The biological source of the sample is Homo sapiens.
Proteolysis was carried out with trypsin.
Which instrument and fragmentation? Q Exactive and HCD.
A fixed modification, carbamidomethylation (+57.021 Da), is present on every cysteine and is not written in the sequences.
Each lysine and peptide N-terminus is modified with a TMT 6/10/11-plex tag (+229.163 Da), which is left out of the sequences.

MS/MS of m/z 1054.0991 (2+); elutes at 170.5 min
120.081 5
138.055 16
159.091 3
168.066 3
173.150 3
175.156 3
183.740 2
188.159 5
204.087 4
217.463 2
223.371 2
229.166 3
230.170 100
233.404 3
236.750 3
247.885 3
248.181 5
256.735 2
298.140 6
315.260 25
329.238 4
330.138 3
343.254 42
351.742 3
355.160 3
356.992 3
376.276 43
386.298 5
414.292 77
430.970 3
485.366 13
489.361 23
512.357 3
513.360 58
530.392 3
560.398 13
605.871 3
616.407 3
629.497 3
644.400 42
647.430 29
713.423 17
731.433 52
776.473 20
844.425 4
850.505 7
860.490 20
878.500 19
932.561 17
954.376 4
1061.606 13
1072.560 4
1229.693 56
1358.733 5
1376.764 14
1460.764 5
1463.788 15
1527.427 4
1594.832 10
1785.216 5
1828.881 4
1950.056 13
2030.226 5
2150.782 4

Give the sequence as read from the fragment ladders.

In neutral form, the 2+ precursor at m/z 1054.0991 has a mass of 2106.184 Da.

y-ion series, C-terminus onward, starting at 19.018 (water plus a proton):
y1 376.276: +357.258 = K(+229.16)
y2 489.361: +113.085 = L/I
y3 560.398: +71.037 = A
y4 647.430: +87.032 = S
y5 776.473: +129.043 = E
y? 932.561: +156.088 = a gap, perhaps R, or G + V
y? 1061.606: +129.045 = E
y? 1229.693: +168.087 = a gap, perhaps A + P
y? 1376.764: +147.071 = F
y? 1463.788: +87.024 = S
y? 1594.832: +131.044 = M
The gap from the last y ion to the whole peptide (MH+) is 512.36, which corresponds to an unassigned stretch

For the b series, read from the N-terminus and start from a proton (1.007):
b1 343.254: +342.247 = L/I with the terminal +229.16
b2 414.292: +71.038 = A
b3 513.360: +99.068 = V
b4 644.400: +131.040 = M
b5 731.433: +87.033 = S
b6 878.500: +147.067 = F
b? 1460.764: +582.264 = an unassigned stretch

Together the steps give LAVMSF[168.087 Da]E[156.088 Da]ESALK, with each open stretch written as its mass. Leu and Ile weigh the same, so both are written L.

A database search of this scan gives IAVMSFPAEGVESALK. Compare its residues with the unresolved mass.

168.087 = PA (calculated 168.090)
156.088 = GV (calculated 156.090)
Its calculated mass is 2106.180 Da, and the precursor gives 2106.184.

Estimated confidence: 99%
Assigned peaks:
230.170 whole tag
414.292 b2
513.360 b3
1229.693 y10
731.433 b5
376.276 y1
343.254 b1
644.400 b4
647.430 y4
315.260 a1
489.361 y2
776.473 y5
860.490 b6-H2O
878.500 b6
713.423 b5-H2O
932.561 y7
1463.788 y12
1376.764 y11
485.366 a3
560.398 y3
1061.606 y8
1594.832 y13
850.505 a6
298.140 int PAE
386.298 a2
120.081 imm(F)
1460.764 b12
616.407 a4
355.160 int PAEG